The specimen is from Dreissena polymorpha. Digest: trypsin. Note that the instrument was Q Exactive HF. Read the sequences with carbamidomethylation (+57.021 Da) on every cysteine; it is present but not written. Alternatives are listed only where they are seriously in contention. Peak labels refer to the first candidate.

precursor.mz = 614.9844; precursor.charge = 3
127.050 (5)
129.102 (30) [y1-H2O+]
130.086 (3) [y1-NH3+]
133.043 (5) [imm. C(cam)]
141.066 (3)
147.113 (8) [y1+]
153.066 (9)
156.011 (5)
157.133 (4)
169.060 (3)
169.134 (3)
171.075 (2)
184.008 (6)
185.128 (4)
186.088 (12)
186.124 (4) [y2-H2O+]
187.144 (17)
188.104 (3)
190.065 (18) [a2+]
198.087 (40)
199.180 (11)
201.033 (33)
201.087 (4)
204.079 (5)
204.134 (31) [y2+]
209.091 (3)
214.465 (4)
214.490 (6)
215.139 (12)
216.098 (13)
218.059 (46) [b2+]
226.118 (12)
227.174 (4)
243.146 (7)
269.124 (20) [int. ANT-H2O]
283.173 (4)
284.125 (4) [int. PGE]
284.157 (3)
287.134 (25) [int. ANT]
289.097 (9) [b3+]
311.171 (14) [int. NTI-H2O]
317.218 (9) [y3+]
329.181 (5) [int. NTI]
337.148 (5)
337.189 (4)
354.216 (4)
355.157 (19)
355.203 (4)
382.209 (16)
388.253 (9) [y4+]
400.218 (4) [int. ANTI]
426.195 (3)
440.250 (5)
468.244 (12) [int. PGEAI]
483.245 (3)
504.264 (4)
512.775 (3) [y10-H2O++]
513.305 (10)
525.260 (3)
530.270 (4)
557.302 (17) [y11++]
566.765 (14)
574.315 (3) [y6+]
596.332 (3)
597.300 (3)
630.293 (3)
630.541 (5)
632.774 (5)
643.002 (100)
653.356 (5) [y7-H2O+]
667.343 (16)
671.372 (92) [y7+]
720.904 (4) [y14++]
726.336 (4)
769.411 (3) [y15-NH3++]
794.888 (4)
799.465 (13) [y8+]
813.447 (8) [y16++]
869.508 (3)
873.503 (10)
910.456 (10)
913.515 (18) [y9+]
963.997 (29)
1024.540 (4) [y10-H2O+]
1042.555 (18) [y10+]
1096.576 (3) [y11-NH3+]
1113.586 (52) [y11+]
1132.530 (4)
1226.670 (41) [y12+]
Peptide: GCANTIIAENKPGEAIGK
Certainty: 99%
Molecular formula: C77H131N23O27S
Theoretical neutral mass: 1841.9305 Da
Error: +0.4 ppm
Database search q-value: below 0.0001